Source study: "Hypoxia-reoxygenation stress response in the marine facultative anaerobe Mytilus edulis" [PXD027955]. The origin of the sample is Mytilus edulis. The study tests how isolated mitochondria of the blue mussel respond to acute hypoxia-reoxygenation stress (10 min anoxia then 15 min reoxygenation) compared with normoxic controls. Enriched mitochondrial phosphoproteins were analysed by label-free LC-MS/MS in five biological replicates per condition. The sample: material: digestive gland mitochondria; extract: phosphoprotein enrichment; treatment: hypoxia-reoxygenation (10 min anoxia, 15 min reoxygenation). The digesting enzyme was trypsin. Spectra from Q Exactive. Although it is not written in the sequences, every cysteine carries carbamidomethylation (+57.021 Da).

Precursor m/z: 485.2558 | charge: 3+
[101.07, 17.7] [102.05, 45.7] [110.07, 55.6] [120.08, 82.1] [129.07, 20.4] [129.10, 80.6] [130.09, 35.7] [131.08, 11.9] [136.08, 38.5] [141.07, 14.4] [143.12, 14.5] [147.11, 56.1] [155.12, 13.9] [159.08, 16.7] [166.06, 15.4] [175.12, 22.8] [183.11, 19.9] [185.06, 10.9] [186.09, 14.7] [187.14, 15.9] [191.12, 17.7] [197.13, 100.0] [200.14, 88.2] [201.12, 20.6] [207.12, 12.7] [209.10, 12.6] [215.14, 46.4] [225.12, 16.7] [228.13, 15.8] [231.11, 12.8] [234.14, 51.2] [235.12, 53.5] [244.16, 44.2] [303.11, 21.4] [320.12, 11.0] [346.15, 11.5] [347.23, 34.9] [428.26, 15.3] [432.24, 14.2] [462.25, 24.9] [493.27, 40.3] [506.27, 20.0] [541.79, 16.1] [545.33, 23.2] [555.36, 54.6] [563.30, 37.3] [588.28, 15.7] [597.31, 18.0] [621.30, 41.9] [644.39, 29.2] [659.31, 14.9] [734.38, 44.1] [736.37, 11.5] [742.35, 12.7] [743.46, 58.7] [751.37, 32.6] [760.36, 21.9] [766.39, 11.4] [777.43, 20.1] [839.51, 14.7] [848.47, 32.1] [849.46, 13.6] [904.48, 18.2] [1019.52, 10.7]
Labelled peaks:
147.11,y1
234.14,y2
347.23,y3
462.25,y4
563.30,y5
777.43,y7
848.47,y8
493.27,y9++
541.79,y10++
129.10,y1-H2O
130.09,y1-NH3
597.31,y11-H2O++
225.12,b2-H2O
588.28,b5-H2O
659.31,b6-H2O
760.36,b7-H2O
102.05,a1
215.14,a2
110.07,H immonium
Proposed sequence: ELEPHATLTDLSK [high]
PTMs: none
Elemental formula: C63H104N16O23
Theoretical neutral mass: 1452.7460 Da
Mass error: -0.3 ppm
Intensity explained: 36%
Cleavages seen: 9 of 12
From protein: PCME (MEDL_7284, A0A8S3QC97)
Protein positions: 391-403
Taxon: Mytilus edulis
Observed mass: 1452.746 Da
Order not fixed by the main ion series: E1-E3, T7-L8